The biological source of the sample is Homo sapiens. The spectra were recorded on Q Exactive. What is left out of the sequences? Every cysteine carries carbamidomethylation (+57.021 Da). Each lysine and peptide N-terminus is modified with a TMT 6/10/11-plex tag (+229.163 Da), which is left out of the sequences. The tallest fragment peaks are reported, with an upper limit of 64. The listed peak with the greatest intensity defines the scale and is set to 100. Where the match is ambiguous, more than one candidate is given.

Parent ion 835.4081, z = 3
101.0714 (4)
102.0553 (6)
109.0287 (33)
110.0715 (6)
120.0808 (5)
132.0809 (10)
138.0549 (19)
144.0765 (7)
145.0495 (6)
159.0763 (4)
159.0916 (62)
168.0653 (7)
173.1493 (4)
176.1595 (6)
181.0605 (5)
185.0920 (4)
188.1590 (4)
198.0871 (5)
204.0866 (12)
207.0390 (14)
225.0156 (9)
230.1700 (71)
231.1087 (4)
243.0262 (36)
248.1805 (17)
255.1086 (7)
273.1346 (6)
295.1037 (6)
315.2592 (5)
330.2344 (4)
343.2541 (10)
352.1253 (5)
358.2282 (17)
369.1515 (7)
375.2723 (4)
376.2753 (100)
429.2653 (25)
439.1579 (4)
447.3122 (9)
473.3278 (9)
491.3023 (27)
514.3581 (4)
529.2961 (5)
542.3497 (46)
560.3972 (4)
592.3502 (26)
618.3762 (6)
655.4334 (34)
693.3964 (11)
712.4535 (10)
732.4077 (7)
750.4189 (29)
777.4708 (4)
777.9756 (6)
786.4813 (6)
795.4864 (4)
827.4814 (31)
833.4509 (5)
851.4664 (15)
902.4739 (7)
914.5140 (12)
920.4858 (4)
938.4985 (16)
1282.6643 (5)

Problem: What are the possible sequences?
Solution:
- QALLGDSGS[+79.9663]QNWSTGTTDK 85%
- QALLGDS[+79.9663]GSQNWSTGTTDK 10%

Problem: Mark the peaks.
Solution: 101.0714 -> imm. Q | 159.0763 -> TG internal | 159.0916 -> imm. W | 230.1700 -> cleaved tag | 330.2344 -> a1 | 358.2282 -> b1 | 376.2753 -> y1 | 429.2653 -> b2 | 491.3023 -> y2 | 514.3581 -> a3 | 542.3497 -> b3 | 592.3502 -> y3 | 655.4334 -> b4 | 693.3964 -> y4 | 712.4535 -> b5 | 732.4077 -> y5-H2O | 750.4189 -> y5 | 827.4814 -> b6 | 833.4509 -> y6-H2O | 851.4664 -> y6 | 914.5140 -> b7 | 920.4858 -> y7-H2O | 938.4985 -> y7 | 1282.6643 -> b11-H3PO4

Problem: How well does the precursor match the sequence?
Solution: m/z calculated: 835.4072. Resulting error: +1.1 ppm.

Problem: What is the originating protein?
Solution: Syntaxin-6 (STX6, O43752), residues 121 to 139.

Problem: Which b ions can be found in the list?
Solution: b1, b2, b3, b4, b5, b6 and b7.